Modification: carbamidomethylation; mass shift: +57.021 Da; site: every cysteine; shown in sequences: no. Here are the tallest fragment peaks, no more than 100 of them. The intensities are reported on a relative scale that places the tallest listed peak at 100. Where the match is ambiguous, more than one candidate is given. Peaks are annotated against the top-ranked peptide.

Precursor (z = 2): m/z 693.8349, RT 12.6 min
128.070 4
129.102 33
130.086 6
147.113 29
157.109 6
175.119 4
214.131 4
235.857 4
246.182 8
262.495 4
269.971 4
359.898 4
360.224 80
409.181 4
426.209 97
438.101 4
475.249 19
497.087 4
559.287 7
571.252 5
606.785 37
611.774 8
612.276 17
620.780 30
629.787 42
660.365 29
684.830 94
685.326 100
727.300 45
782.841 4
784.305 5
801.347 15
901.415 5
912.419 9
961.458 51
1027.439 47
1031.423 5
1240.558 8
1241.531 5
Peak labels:
147.113  y1+ +K
246.182  y2+ +V
360.224  y4+ +GG
475.249  y5+ +D
660.365  y7+ +GK
961.458  y10+ +GED
214.131  b2+ +RG
426.209  b4+ +PD
612.276  b6+ +GE
727.300  b7+ +D
912.419  b9+ +GK
1027.439  b10+ +D
571.252  b12++ +GG
1240.558  b13+ +V
620.780  b13++
129.102  y1-H2O+
130.086  y1-NH3+
606.785  y13-H2O++
409.181  b4-NH3+
611.774  b13-H2O++
684.830  p-H2O++
685.326  p-NH3++
Proposed peptide: RGPDGEDGKDGGVK [0.99]
Mods: none; Precursor error: +1.2 ppm; Measured neutral mass: 1385.655 Da

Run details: Sampled organism(s): Musa AAB Group. Fruit pulp proteomes of two plantain banana cultivars were followed from bunch emergence to maturity to study starch and sugar synthesis and breakdown. Five plants per cultivar were sampled repeatedly, one fruit per plant, at successive weeks after bunch emergence (6 to 12 weeks analysed by proteomics), combined with metabolite quantification and flux modelling. Sample conditions: material: fruit pulp; extract: phenol extraction, ammonium acetate precipitation, tryptic digest. Enzyme used for proteolysis: trypsin. Spectrometer: Q Exactive.